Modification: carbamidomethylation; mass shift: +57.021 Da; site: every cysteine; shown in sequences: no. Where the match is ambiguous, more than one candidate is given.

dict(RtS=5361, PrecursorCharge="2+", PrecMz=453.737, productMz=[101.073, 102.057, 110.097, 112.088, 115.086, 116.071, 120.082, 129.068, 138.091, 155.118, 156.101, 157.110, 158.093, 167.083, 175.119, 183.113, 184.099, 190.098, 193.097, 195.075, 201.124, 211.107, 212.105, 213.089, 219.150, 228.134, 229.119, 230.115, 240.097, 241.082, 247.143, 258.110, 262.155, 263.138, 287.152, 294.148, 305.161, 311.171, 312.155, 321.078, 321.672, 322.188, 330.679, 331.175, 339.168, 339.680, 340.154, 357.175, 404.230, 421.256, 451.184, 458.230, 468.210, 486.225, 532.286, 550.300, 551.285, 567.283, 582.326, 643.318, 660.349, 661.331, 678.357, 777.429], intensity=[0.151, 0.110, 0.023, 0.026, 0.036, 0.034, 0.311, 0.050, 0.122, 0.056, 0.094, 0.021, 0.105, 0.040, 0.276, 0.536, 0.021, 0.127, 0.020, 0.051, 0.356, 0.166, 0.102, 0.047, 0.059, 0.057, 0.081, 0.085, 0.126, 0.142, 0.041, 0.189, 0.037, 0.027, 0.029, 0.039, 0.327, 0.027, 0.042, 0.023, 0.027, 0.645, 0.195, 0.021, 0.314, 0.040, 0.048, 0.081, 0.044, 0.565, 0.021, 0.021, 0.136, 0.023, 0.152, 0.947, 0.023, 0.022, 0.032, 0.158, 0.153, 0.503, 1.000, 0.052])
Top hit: EVQEVFR (prob. 99%)
Modifications: none | Molecular formula: C40H63N11O13 | Neutral mass: 905.459 Da | Residues whose order the peaks leave open: none
Annotation: 678.36 (y(5)), 550.30 (y(4)), 322.19 (y(2)), 421.26 (y(3)), 661.33 (y(5)-NH3), 201.12 (a(2)), 305.16 (y(2)-NH3), 339.17 (b(3)-H2O), 120.08 (F immonium), 175.12 (y(1)), 330.68 (y(5)-H2O(2+)), 258.11 (internal-QE), 211.11 (b(2)-H2O), 660.35 (y(5)-H2O), 532.29 (y(4)-H2O), 468.21 (b(4)-H2O), 240.10 (internal-QE-H2O), 102.06 (a(1)), 158.09 (y(1)-NH3), 230.12 (internal-QE-CO), 229.12 (b(2)), 357.18 (b(3)), 219.15 (internal-VF-CO), 228.13 (internal-VQ), 777.43 (y(6)), 340.15 (b(3)-NH3), 404.23 (y(3)-NH3), 247.14 (internal-VF), 339.68 (y(5)(2+)), 112.09 (R-NH3 immonium), 486.23 (b(4)), 567.28 (b(5)-H2O), 157.11 (y(1)-H2O)

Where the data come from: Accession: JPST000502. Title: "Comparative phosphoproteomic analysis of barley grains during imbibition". The sample: organism: Hordeum vulgare; strain: Golden Promise; material: embryo; extract: phosphopeptide enrichment (HAMMOC, titania). Proteolysis: trypsin. Instrument of acquisition: TripleTOF 5600.